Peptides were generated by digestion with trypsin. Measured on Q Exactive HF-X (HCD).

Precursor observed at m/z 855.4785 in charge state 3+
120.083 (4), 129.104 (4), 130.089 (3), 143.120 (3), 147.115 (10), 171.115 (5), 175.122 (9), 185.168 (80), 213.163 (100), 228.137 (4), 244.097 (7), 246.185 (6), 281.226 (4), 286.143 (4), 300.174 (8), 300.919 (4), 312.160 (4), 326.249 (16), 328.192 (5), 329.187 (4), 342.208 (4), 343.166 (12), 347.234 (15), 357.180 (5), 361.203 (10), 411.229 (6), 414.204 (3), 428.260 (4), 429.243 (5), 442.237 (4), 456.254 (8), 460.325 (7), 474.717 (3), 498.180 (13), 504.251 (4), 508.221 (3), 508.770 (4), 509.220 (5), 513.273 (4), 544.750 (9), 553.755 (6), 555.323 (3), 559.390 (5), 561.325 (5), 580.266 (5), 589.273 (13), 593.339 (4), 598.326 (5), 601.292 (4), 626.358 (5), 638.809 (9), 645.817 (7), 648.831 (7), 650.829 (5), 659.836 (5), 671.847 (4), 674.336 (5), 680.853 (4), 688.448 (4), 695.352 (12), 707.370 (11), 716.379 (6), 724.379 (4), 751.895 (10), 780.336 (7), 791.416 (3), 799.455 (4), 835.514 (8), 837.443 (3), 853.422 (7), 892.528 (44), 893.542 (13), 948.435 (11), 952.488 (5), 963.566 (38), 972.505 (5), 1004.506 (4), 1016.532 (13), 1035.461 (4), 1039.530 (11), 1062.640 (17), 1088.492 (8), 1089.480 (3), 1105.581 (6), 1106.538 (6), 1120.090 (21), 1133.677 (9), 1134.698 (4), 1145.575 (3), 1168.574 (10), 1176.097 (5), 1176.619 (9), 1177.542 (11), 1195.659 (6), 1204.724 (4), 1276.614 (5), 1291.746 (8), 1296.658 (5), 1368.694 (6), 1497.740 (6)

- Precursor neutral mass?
  Neutral mass = 3 × (m/z − 1.00728) = 2563.414 Da.

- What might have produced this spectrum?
  VIIPDSAHGTNPASAAVAGFEVITVK [99%]

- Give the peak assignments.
  * 120.083 = Imm-F
* 129.104 = y1-18
* 130.089 = y1-17
* 143.120 = internal AV-28
* 147.115 = y1
* 171.115 = internal AV
* 185.168 = a2
* 213.163 = b2
* 228.137 = internal VAG
* 246.185 = y2
* 326.249 = b3
* 329.187 = internal SAAV
* 347.234 = y3
* 508.221 = internal PDSAH
* 559.390 = y5
* 671.847 = b14-18^2+
* 680.853 = b14^2+
* 707.370 = b15-18^2+
* 716.379 = b15^2+
* 751.895 = b16^2+
* 892.528 = y8
* 963.566 = y9
* 1062.640 = y10
* 1105.581 = b11
* 1120.090 = y23^2+
* 1133.677 = y11
* 1291.746 = y13
Probable second peptide in the scan: VIESLESVEMAEFVK/2 at m/z 855.44, with b3 342.208, b4 429.243, y5 593.339, y6 724.379, y7 853.422, y9 1039.530, y10 1168.574, y12 1368.694, y13 1497.740